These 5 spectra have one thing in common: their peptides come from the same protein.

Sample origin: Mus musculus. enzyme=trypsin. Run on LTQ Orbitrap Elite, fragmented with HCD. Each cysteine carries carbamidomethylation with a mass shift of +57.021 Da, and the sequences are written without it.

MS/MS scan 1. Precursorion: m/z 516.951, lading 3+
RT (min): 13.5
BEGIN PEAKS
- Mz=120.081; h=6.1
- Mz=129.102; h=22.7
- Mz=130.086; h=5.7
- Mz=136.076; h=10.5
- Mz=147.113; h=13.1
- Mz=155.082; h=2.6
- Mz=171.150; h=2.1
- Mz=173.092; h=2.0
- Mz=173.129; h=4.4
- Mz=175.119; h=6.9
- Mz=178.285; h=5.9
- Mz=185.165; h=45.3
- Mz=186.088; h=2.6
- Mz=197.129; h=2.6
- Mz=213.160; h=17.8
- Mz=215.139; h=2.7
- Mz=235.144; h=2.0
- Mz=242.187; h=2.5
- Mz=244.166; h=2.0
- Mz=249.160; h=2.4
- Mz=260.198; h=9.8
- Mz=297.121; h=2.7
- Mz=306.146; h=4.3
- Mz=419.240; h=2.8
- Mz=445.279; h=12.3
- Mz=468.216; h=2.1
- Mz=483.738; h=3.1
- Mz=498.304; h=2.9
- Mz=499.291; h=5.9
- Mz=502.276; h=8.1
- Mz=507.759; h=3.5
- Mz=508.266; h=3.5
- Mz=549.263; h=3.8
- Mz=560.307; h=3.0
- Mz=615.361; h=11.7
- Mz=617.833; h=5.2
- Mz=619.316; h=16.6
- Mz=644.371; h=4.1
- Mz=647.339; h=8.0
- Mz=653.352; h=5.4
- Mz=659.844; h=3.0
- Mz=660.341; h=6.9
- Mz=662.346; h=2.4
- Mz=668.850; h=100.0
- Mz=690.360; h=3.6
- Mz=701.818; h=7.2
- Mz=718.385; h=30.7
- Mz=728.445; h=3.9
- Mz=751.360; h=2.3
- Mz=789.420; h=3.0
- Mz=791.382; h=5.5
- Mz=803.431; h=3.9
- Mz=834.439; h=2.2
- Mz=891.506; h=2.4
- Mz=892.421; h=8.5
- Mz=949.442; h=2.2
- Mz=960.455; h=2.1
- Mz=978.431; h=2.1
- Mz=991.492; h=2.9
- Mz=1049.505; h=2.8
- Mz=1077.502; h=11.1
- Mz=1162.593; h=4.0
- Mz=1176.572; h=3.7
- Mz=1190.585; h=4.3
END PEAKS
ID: IVVYRDGVSDGQLK, 99%
Labelled peaks:
BEGIN PEAKS
- Mz=120.081; h=6.1; ion=unknown
- Mz=129.102; h=22.7; ion=y1-H2O
- Mz=130.086; h=5.7; ion=y1-NH3
- Mz=136.076; h=10.5; ion=Imm-Y
- Mz=147.113; h=13.1; ion=y1
- Mz=155.082; h=2.6; ion=unknown
- Mz=171.150; h=2.1; ion=unknown
- Mz=173.092; h=2.0; ion=unknown
- Mz=173.129; h=4.4; ion=unknown
- Mz=175.119; h=6.9; ion=unknown
- Mz=178.285; h=5.9; ion=unknown
- Mz=185.165; h=45.3; ion=a2
- Mz=186.088; h=2.6; ion=internal-GQ
- Mz=197.129; h=2.6; ion=unknown
- Mz=213.160; h=17.8; ion=b2
- Mz=215.139; h=2.7; ion=unknown
- Mz=235.144; h=2.0; ion=unknown
- Mz=242.187; h=2.5; ion=y2-H2O
- Mz=244.166; h=2.0; ion=unknown
- Mz=249.160; h=2.4; ion=unknown
- Mz=260.198; h=9.8; ion=y2
- Mz=297.121; h=2.7; ion=unknown
- Mz=306.146; h=4.3; ion=unknown
- Mz=419.240; h=2.8; ion=internal-VYR
- Mz=445.279; h=12.3; ion=y4
- Mz=468.216; h=2.1; ion=unknown
- Mz=483.738; h=3.1; ion=unknown
- Mz=498.304; h=2.9; ion=unknown
- Mz=499.291; h=5.9; ion=unknown
- Mz=502.276; h=8.1; ion=unknown
- Mz=507.759; h=3.5; ion=unknown
- Mz=508.266; h=3.5; ion=unknown
- Mz=549.263; h=3.8; ion=unknown
- Mz=560.307; h=3.0; ion=y5
- Mz=615.361; h=11.7; ion=unknown
- Mz=617.833; h=5.2; ion=unknown
- Mz=619.316; h=16.6; ion=y11++
- Mz=644.371; h=4.1; ion=unknown
- Mz=647.339; h=8.0; ion=y6
- Mz=653.352; h=5.4; ion=unknown
- Mz=659.844; h=3.0; ion=y12-H2O++
- Mz=660.341; h=6.9; ion=y12-NH3++
- Mz=662.346; h=2.4; ion=unknown
- Mz=668.850; h=100.0; ion=y12++
- Mz=690.360; h=3.6; ion=unknown
- Mz=701.818; h=7.2; ion=unknown
- Mz=718.385; h=30.7; ion=y13++
- Mz=728.445; h=3.9; ion=unknown
- Mz=751.360; h=2.3; ion=unknown
- Mz=789.420; h=3.0; ion=unknown
- Mz=791.382; h=5.5; ion=unknown
- Mz=803.431; h=3.9; ion=unknown
- Mz=834.439; h=2.2; ion=unknown
- Mz=891.506; h=2.4; ion=unknown
- Mz=892.421; h=8.5; ion=unknown
- Mz=949.442; h=2.2; ion=unknown
- Mz=960.455; h=2.1; ion=unknown
- Mz=978.431; h=2.1; ion=unknown
- Mz=991.492; h=2.9; ion=unknown
- Mz=1049.505; h=2.8; ion=unknown
- Mz=1077.502; h=11.1; ion=unknown
- Mz=1162.593; h=4.0; ion=unknown
- Mz=1176.572; h=3.7; ion=unknown
- Mz=1190.585; h=4.3; ion=unknown
END PEAKS

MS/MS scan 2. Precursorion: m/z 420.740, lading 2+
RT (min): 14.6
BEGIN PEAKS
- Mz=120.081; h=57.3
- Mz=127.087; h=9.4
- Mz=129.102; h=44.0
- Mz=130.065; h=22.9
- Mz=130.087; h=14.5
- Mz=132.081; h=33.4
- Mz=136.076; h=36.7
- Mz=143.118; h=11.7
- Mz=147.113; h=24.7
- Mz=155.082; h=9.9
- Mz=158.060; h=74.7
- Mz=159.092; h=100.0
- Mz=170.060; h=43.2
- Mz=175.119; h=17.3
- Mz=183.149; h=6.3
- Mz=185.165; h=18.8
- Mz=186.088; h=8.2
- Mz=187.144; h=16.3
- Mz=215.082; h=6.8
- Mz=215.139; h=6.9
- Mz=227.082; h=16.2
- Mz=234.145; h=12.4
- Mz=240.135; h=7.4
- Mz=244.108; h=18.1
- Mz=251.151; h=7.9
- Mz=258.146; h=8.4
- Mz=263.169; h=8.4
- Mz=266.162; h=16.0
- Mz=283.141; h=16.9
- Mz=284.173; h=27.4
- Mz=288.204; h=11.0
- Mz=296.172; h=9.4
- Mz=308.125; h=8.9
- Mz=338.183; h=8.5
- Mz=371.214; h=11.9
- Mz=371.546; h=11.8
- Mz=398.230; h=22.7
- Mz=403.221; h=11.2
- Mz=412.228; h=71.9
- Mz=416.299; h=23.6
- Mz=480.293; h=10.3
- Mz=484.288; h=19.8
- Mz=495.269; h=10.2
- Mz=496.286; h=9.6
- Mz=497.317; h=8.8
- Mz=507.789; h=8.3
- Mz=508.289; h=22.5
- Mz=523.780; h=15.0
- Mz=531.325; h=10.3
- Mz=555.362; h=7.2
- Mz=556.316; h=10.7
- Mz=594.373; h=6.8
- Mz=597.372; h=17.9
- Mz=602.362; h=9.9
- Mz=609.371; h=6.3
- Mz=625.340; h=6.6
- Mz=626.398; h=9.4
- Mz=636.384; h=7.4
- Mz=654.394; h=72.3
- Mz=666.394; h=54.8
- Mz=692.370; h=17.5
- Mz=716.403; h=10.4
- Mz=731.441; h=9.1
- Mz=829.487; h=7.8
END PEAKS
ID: WGLSLHK, 99%
Labelled peaks:
BEGIN PEAKS
- Mz=120.081; h=57.3; ion=unknown
- Mz=127.087; h=9.4; ion=unknown
- Mz=129.102; h=44.0; ion=y1-H2O
- Mz=130.065; h=22.9; ion=unknown
- Mz=130.087; h=14.5; ion=y1-NH3
- Mz=132.081; h=33.4; ion=unknown
- Mz=136.076; h=36.7; ion=unknown
- Mz=143.118; h=11.7; ion=unknown
- Mz=147.113; h=24.7; ion=y1
- Mz=155.082; h=9.9; ion=unknown
- Mz=158.060; h=74.7; ion=unknown
- Mz=159.092; h=100.0; ion=Imm-W
- Mz=170.060; h=43.2; ion=unknown
- Mz=175.119; h=17.3; ion=unknown
- Mz=183.149; h=6.3; ion=unknown
- Mz=185.165; h=18.8; ion=unknown
- Mz=186.088; h=8.2; ion=unknown
- Mz=187.144; h=16.3; ion=unknown
- Mz=215.082; h=6.8; ion=unknown
- Mz=215.139; h=6.9; ion=unknown
- Mz=227.082; h=16.2; ion=unknown
- Mz=234.145; h=12.4; ion=unknown
- Mz=240.135; h=7.4; ion=internal-GLS-H2O
- Mz=244.108; h=18.1; ion=b2
- Mz=251.151; h=7.9; ion=unknown
- Mz=258.146; h=8.4; ion=internal-GLS
- Mz=263.169; h=8.4; ion=unknown
- Mz=266.162; h=16.0; ion=y2-H2O
- Mz=283.141; h=16.9; ion=unknown
- Mz=284.173; h=27.4; ion=y2
- Mz=288.204; h=11.0; ion=unknown
- Mz=296.172; h=9.4; ion=unknown
- Mz=308.125; h=8.9; ion=unknown
- Mz=338.183; h=8.5; ion=internal-SLH
- Mz=371.214; h=11.9; ion=unknown
- Mz=371.546; h=11.8; ion=unknown
- Mz=398.230; h=22.7; ion=unknown
- Mz=403.221; h=11.2; ion=unknown
- Mz=412.228; h=71.9; ion=precursor-NH3++
- Mz=416.299; h=23.6; ion=unknown
- Mz=480.293; h=10.3; ion=unknown
- Mz=484.288; h=19.8; ion=y4
- Mz=495.269; h=10.2; ion=unknown
- Mz=496.286; h=9.6; ion=unknown
- Mz=497.317; h=8.8; ion=unknown
- Mz=507.789; h=8.3; ion=unknown
- Mz=508.289; h=22.5; ion=unknown
- Mz=523.780; h=15.0; ion=unknown
- Mz=531.325; h=10.3; ion=unknown
- Mz=555.362; h=7.2; ion=unknown
- Mz=556.316; h=10.7; ion=unknown
- Mz=594.373; h=6.8; ion=unknown
- Mz=597.372; h=17.9; ion=y5
- Mz=602.362; h=9.9; ion=unknown
- Mz=609.371; h=6.3; ion=unknown
- Mz=625.340; h=6.6; ion=unknown
- Mz=626.398; h=9.4; ion=unknown
- Mz=636.384; h=7.4; ion=y6-H2O
- Mz=654.394; h=72.3; ion=y6
- Mz=666.394; h=54.8; ion=unknown
- Mz=692.370; h=17.5; ion=unknown
- Mz=716.403; h=10.4; ion=unknown
- Mz=731.441; h=9.1; ion=unknown
- Mz=829.487; h=7.8; ion=unknown
END PEAKS
Likely co-fragmented peptide: FPGQLNADLRK/3 at m/z 420.23, with y3 416.299, y4 531.325, y5 602.362, y6 716.403, y7 829.487

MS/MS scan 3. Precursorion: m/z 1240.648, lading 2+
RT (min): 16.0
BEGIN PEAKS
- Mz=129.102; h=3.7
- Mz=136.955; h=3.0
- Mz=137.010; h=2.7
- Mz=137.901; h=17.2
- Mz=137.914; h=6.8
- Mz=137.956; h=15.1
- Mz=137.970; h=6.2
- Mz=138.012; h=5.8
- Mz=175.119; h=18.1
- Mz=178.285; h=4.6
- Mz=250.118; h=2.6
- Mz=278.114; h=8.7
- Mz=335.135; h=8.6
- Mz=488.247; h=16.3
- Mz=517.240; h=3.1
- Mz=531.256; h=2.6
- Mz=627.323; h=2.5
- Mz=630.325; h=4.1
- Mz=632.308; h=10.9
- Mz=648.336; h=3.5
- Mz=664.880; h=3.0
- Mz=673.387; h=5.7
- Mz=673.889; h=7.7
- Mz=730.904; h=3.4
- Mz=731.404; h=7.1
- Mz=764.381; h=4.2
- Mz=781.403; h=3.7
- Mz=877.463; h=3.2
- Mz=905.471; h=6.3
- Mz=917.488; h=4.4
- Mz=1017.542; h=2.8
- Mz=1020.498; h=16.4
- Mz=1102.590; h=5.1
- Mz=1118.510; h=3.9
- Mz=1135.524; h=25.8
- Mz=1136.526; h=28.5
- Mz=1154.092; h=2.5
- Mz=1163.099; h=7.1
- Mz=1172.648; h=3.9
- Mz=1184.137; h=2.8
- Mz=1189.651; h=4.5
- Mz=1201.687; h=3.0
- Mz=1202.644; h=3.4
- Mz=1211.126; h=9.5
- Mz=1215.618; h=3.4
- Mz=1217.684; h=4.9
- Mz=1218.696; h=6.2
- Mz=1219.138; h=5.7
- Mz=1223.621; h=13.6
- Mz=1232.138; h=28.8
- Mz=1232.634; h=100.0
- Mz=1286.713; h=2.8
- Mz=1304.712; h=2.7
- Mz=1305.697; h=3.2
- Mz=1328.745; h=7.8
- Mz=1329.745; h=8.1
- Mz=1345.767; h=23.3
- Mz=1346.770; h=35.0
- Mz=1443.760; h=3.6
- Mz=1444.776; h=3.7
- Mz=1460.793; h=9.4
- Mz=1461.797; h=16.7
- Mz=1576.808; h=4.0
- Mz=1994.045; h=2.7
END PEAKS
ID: NYGITVKEDDQPLLIHRPSER, 99%
Labelled peaks:
BEGIN PEAKS
- Mz=129.102; h=3.7; ion=unknown
- Mz=136.955; h=3.0; ion=unknown
- Mz=137.010; h=2.7; ion=unknown
- Mz=137.901; h=17.2; ion=unknown
- Mz=137.914; h=6.8; ion=unknown
- Mz=137.956; h=15.1; ion=unknown
- Mz=137.970; h=6.2; ion=unknown
- Mz=138.012; h=5.8; ion=unknown
- Mz=175.119; h=18.1; ion=y1
- Mz=178.285; h=4.6; ion=unknown
- Mz=250.118; h=2.6; ion=a2
- Mz=278.114; h=8.7; ion=b2
- Mz=335.135; h=8.6; ion=b3
- Mz=488.247; h=16.3; ion=y4
- Mz=517.240; h=3.1; ion=unknown
- Mz=531.256; h=2.6; ion=b5-H2O
- Mz=627.323; h=2.5; ion=y5-NH3
- Mz=630.325; h=4.1; ion=b6-H2O
- Mz=632.308; h=10.9; ion=unknown
- Mz=648.336; h=3.5; ion=b6
- Mz=664.880; h=3.0; ion=y11-NH3++
- Mz=673.387; h=5.7; ion=y11++
- Mz=673.889; h=7.7; ion=y11++ M+1
- Mz=730.904; h=3.4; ion=y12++
- Mz=731.404; h=7.1; ion=unknown
- Mz=764.381; h=4.2; ion=y6-NH3
- Mz=781.403; h=3.7; ion=y6
- Mz=877.463; h=3.2; ion=y7-NH3
- Mz=905.471; h=6.3; ion=b8
- Mz=917.488; h=4.4; ion=unknown
- Mz=1017.542; h=2.8; ion=unknown
- Mz=1020.498; h=16.4; ion=b9
- Mz=1102.590; h=5.1; ion=unknown
- Mz=1118.510; h=3.9; ion=b10-NH3
- Mz=1135.524; h=25.8; ion=b10
- Mz=1136.526; h=28.5; ion=b10 M+1
- Mz=1154.092; h=2.5; ion=unknown
- Mz=1163.099; h=7.1; ion=unknown
- Mz=1172.648; h=3.9; ion=unknown
- Mz=1184.137; h=2.8; ion=unknown
- Mz=1189.651; h=4.5; ion=unknown
- Mz=1201.687; h=3.0; ion=unknown
- Mz=1202.644; h=3.4; ion=unknown
- Mz=1211.126; h=9.5; ion=unknown
- Mz=1215.618; h=3.4; ion=unknown
- Mz=1217.684; h=4.9; ion=unknown
- Mz=1218.696; h=6.2; ion=unknown
- Mz=1219.138; h=5.7; ion=unknown
- Mz=1223.621; h=13.6; ion=unknown
- Mz=1232.138; h=28.8; ion=precursor-NH3++
- Mz=1232.634; h=100.0; ion=unknown
- Mz=1286.713; h=2.8; ion=unknown
- Mz=1304.712; h=2.7; ion=unknown
- Mz=1305.697; h=3.2; ion=unknown
- Mz=1328.745; h=7.8; ion=y11-NH3
- Mz=1329.745; h=8.1; ion=y11-NH3 M+1
- Mz=1345.767; h=23.3; ion=y11
- Mz=1346.770; h=35.0; ion=y11 M+1
- Mz=1443.760; h=3.6; ion=y12-NH3
- Mz=1444.776; h=3.7; ion=y12-NH3 M+1
- Mz=1460.793; h=9.4; ion=y12
- Mz=1461.797; h=16.7; ion=y12 M+1
- Mz=1576.808; h=4.0; ion=unknown
- Mz=1994.045; h=2.7; ion=unknown
END PEAKS

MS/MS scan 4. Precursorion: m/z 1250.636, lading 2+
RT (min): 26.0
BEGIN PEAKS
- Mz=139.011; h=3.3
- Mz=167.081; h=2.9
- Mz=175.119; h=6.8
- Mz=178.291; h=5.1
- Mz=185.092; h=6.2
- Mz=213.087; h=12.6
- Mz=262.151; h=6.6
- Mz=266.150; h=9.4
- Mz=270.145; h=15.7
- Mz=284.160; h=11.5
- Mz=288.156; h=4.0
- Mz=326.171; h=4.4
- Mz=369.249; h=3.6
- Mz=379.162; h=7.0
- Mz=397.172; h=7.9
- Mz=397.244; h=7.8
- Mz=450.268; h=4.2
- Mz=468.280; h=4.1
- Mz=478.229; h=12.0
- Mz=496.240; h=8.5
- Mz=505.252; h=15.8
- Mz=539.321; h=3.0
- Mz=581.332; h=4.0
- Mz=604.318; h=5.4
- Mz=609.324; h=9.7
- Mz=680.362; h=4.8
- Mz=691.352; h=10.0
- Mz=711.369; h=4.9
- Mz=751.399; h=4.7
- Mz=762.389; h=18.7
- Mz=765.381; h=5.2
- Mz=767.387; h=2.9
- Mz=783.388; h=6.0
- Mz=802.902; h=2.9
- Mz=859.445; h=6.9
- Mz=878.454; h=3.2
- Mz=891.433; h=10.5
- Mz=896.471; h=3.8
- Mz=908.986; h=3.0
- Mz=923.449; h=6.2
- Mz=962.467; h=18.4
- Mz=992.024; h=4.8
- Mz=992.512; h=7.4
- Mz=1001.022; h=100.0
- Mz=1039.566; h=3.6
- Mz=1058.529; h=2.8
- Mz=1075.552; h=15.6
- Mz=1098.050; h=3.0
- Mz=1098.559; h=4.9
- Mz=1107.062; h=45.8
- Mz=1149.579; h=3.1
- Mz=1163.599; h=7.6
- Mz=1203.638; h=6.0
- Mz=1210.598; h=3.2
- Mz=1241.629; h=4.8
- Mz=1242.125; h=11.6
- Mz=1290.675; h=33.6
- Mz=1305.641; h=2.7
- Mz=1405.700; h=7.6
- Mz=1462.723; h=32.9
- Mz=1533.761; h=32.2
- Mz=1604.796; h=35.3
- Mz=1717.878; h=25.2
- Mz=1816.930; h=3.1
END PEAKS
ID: SSLPDPSVLAAGDSKLAEASVGWSR, 99%
Labelled peaks:
BEGIN PEAKS
- Mz=139.011; h=3.3; ion=unknown
- Mz=167.081; h=2.9; ion=internal-PS-H2O
- Mz=175.119; h=6.8; ion=y1
- Mz=178.291; h=5.1; ion=unknown
- Mz=185.092; h=6.2; ion=internal-PS
- Mz=213.087; h=12.6; ion=internal-PD
- Mz=262.151; h=6.6; ion=y2
- Mz=266.150; h=9.4; ion=internal-PSV-H2O
- Mz=270.145; h=15.7; ion=b3-H2O
- Mz=284.160; h=11.5; ion=internal-PSV
- Mz=288.156; h=4.0; ion=b3
- Mz=326.171; h=4.4; ion=internal-LPD
- Mz=369.249; h=3.6; ion=unknown
- Mz=379.162; h=7.0; ion=unknown
- Mz=397.172; h=7.9; ion=internal-PDPS
- Mz=397.244; h=7.8; ion=internal-PSVL
- Mz=450.268; h=4.2; ion=unknown
- Mz=468.280; h=4.1; ion=internal-PSVLA
- Mz=478.229; h=12.0; ion=unknown
- Mz=496.240; h=8.5; ion=internal-PDPSV
- Mz=505.252; h=15.8; ion=y4
- Mz=539.321; h=3.0; ion=internal-PSVLAA
- Mz=581.332; h=4.0; ion=unknown
- Mz=604.318; h=5.4; ion=y5
- Mz=609.324; h=9.7; ion=internal-PDPSVL
- Mz=680.362; h=4.8; ion=unknown
- Mz=691.352; h=10.0; ion=y6
- Mz=711.369; h=4.9; ion=unknown
- Mz=751.399; h=4.7; ion=unknown
- Mz=762.389; h=18.7; ion=y7
- Mz=765.381; h=5.2; ion=b8-H2O
- Mz=767.387; h=2.9; ion=y15++
- Mz=783.388; h=6.0; ion=b8
- Mz=802.902; h=2.9; ion=y16++
- Mz=859.445; h=6.9; ion=y17++
- Mz=878.454; h=3.2; ion=b9-H2O
- Mz=891.433; h=10.5; ion=y8
- Mz=896.471; h=3.8; ion=b9
- Mz=908.986; h=3.0; ion=y18++
- Mz=923.449; h=6.2; ion=unknown
- Mz=962.467; h=18.4; ion=y9
- Mz=992.024; h=4.8; ion=y20-H2O++
- Mz=992.512; h=7.4; ion=y20-NH3++
- Mz=1001.022; h=100.0; ion=y20++
- Mz=1039.566; h=3.6; ion=unknown
- Mz=1058.529; h=2.8; ion=y21++
- Mz=1075.552; h=15.6; ion=y10
- Mz=1098.050; h=3.0; ion=y22-H2O++
- Mz=1098.559; h=4.9; ion=y22-NH3++
- Mz=1107.062; h=45.8; ion=y22++
- Mz=1149.579; h=3.1; ion=unknown
- Mz=1163.599; h=7.6; ion=unknown
- Mz=1203.638; h=6.0; ion=y11
- Mz=1210.598; h=3.2; ion=b13
- Mz=1241.629; h=4.8; ion=precursor-H2O++
- Mz=1242.125; h=11.6; ion=precursor-NH3++
- Mz=1290.675; h=33.6; ion=y12
- Mz=1305.641; h=2.7; ion=unknown
- Mz=1405.700; h=7.6; ion=y13
- Mz=1462.723; h=32.9; ion=y14
- Mz=1533.761; h=32.2; ion=y15
- Mz=1604.796; h=35.3; ion=y16
- Mz=1717.878; h=25.2; ion=y17
- Mz=1816.930; h=3.1; ion=y18
END PEAKS

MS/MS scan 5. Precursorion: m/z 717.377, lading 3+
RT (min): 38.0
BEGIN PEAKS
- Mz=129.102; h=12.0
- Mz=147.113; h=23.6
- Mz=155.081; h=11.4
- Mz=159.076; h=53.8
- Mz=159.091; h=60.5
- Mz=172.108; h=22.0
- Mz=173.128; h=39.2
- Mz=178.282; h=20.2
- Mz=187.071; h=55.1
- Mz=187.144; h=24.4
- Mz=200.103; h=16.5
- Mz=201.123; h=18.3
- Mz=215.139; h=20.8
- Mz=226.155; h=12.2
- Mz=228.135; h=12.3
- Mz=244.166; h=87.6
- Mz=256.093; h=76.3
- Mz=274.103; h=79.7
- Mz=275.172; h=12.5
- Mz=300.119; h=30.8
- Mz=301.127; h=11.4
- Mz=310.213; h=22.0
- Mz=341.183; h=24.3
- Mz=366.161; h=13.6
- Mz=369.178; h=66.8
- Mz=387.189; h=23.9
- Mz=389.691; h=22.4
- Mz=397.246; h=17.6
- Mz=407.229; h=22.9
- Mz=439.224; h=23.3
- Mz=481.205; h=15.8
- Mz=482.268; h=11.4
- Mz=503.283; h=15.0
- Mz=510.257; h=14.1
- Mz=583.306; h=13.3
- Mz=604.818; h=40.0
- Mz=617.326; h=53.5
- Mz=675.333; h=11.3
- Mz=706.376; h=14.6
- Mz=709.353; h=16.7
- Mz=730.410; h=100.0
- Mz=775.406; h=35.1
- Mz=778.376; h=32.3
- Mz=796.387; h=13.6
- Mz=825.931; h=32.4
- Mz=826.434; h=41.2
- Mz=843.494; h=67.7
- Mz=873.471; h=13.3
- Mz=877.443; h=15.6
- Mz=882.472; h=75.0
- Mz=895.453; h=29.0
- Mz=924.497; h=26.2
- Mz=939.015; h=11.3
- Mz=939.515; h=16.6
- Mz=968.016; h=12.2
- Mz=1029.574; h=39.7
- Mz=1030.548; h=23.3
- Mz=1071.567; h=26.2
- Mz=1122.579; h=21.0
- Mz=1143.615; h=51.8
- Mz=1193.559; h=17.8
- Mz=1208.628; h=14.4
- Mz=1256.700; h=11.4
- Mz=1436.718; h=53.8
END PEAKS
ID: DASILTIPMHFWALFYPK, 99%
Labelled peaks:
BEGIN PEAKS
- Mz=129.102; h=12.0; ion=y1-H2O
- Mz=147.113; h=23.6; ion=y1
- Mz=155.081; h=11.4; ion=unknown
- Mz=159.076; h=53.8; ion=a2
- Mz=159.091; h=60.5; ion=Imm-W
- Mz=172.108; h=22.0; ion=unknown
- Mz=173.128; h=39.2; ion=internal-SI-CO
- Mz=178.282; h=20.2; ion=unknown
- Mz=187.071; h=55.1; ion=b2
- Mz=187.144; h=24.4; ion=internal-LT-CO
- Mz=200.103; h=16.5; ion=unknown
- Mz=201.123; h=18.3; ion=internal-SI
- Mz=215.139; h=20.8; ion=internal-LT
- Mz=226.155; h=12.2; ion=y2-H2O
- Mz=228.135; h=12.3; ion=unknown
- Mz=244.166; h=87.6; ion=y2
- Mz=256.093; h=76.3; ion=b3-H2O
- Mz=274.103; h=79.7; ion=b3
- Mz=275.172; h=12.5; ion=unknown
- Mz=300.119; h=30.8; ion=unknown
- Mz=301.127; h=11.4; ion=unknown
- Mz=310.213; h=22.0; ion=unknown
- Mz=341.183; h=24.3; ion=unknown
- Mz=366.161; h=13.6; ion=internal-PMH
- Mz=369.178; h=66.8; ion=b4-H2O
- Mz=387.189; h=23.9; ion=b4
- Mz=389.691; h=22.4; ion=unknown
- Mz=397.246; h=17.6; ion=unknown
- Mz=407.229; h=22.9; ion=y3
- Mz=439.224; h=23.3; ion=unknown
- Mz=481.205; h=15.8; ion=unknown
- Mz=482.268; h=11.4; ion=unknown
- Mz=503.283; h=15.0; ion=unknown
- Mz=510.257; h=14.1; ion=unknown
- Mz=583.306; h=13.3; ion=b6-H2O
- Mz=604.818; h=40.0; ion=y9++
- Mz=617.326; h=53.5; ion=unknown
- Mz=675.333; h=11.3; ion=unknown
- Mz=706.376; h=14.6; ion=unknown
- Mz=709.353; h=16.7; ion=unknown
- Mz=730.410; h=100.0; ion=unknown
- Mz=775.406; h=35.1; ion=y12++
- Mz=778.376; h=32.3; ion=unknown
- Mz=796.387; h=13.6; ion=unknown
- Mz=825.931; h=32.4; ion=y13++
- Mz=826.434; h=41.2; ion=y13++ M+1
- Mz=843.494; h=67.7; ion=unknown
- Mz=873.471; h=13.3; ion=y14-H2O++
- Mz=877.443; h=15.6; ion=unknown
- Mz=882.472; h=75.0; ion=y14++
- Mz=895.453; h=29.0; ion=unknown
- Mz=924.497; h=26.2; ion=y7
- Mz=939.015; h=11.3; ion=y15++
- Mz=939.515; h=16.6; ion=y15++ M+1
- Mz=968.016; h=12.2; ion=unknown
- Mz=1029.574; h=39.7; ion=unknown
- Mz=1030.548; h=23.3; ion=unknown
- Mz=1071.567; h=26.2; ion=y8
- Mz=1122.579; h=21.0; ion=unknown
- Mz=1143.615; h=51.8; ion=unknown
- Mz=1193.559; h=17.8; ion=unknown
- Mz=1208.628; h=14.4; ion=y9
- Mz=1256.700; h=11.4; ion=unknown
- Mz=1436.718; h=53.8; ion=y11
END PEAKS

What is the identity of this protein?
Piwi-like protein 2 (Piwil2, Q8CDG1).

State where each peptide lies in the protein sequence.
SSLPDPSVLAAGDSKLAEASVGWSR (116-140), NYGITVKEDDQPLLIHRPSER (457-477), WGLSLHK (550-556), DASILTIPMHFWALFYPK (593-610), IVVYRDGVSDGQLK (808-821).

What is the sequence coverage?
9% of the sequence (85 out of 971 residues).